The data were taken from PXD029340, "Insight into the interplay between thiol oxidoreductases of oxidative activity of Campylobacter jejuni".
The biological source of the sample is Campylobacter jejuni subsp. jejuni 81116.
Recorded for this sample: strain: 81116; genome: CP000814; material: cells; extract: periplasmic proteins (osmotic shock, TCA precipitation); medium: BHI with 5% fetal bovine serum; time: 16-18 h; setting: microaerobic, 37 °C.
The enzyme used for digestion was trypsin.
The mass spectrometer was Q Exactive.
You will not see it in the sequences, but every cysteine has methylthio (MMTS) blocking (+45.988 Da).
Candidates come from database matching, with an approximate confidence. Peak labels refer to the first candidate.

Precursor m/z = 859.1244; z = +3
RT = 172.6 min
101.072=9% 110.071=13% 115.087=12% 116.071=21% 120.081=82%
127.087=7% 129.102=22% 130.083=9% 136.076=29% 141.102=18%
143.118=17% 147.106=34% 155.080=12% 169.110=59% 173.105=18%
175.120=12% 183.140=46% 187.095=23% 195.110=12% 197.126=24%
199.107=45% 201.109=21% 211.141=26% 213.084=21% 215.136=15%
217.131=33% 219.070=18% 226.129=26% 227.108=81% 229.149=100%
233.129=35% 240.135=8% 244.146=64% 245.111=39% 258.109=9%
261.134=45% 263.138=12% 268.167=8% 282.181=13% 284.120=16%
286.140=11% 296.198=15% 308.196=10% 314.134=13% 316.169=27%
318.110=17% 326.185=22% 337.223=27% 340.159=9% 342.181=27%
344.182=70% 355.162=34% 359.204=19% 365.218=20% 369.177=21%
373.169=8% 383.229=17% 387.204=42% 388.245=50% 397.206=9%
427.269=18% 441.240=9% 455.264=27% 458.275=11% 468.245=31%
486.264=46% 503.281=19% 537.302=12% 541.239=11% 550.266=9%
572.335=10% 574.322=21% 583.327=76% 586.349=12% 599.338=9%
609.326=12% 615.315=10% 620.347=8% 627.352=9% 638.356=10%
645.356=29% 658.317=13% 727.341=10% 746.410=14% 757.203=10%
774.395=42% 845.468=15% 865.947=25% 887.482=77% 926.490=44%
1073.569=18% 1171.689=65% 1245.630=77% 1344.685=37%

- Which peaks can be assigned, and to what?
  503.281	y5
574.322	y6
645.356	y7
774.395	y8
887.482	y9
1073.569	y11
537.302	y11++
1245.630	y13
1344.685	y14
865.947	y18++
286.140	b3
373.169	b4
486.264	b5
599.338	b6
746.410	b7
845.468	b8
129.102	y1-H2O
627.352	y7-H2O
355.162	b4-H2O
468.245	b5-H2O
258.109	int(AAD)
268.167	int(VPA)
387.204	int(PAFA)
120.081	immonium F

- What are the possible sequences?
  ADVSLIFVPAFAVGDSVIEAADAGIK, secure

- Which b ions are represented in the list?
  b3, b4, b5, b6, b7 and b8.

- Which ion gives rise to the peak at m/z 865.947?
  The m/z 865.947 peak is y18++, meaning the last 18 residues (PAFAVGDSVIEAADAGIK), charge 2+.

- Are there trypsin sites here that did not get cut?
  No missed sites.